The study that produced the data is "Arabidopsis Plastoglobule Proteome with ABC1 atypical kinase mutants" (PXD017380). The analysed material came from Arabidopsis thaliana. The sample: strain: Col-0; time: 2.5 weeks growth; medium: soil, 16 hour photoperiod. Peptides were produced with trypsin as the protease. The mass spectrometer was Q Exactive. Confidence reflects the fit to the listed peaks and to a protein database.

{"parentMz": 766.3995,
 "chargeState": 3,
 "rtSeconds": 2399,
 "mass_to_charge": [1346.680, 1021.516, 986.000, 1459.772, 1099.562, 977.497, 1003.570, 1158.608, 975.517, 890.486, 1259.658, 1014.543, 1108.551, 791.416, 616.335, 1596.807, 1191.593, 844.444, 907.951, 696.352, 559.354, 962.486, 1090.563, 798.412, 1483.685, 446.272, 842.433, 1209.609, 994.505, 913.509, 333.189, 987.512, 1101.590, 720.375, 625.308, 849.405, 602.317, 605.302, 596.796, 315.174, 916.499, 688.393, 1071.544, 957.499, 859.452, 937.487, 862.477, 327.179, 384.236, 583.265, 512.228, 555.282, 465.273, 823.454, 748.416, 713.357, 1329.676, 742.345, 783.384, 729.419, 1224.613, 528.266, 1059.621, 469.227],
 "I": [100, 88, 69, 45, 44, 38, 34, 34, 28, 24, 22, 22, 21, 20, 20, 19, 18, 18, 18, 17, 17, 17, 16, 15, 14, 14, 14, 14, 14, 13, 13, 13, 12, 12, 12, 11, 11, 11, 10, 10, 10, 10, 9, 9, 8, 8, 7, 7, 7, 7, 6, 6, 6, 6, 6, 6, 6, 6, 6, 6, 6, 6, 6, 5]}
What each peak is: y5 at 559.354, y6 at 688.393, y8 at 916.499, y11 at 1101.590, y12 at 1158.608, y13 at 1259.658, y14 at 1346.680, y15 at 1459.772, y16 at 1596.807, y17++ at 842.433, y18++ at 907.951, y19++ at 957.499, y20++ at 986.000, y21++ at 1021.516, y23++ at 1099.562, y14-NH3 at 1329.676, y20-NH3++ at 977.497, y23-H2O++ at 1090.563, b6-H2O at 465.273, int MSHI at 469.227
Best candidate: VGVAGVMSHISTGGGAS(+27.99)LELLEGK [highly likely]
Elemental formula: C98H165N27O34S | Theoretical neutral mass: 2296.1733 Da | Precursor error: +1.5 ppm | Matched intensity: 52% | Bond coverage: 15 of 23 | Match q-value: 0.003 | Observed mass: 2296.177 Da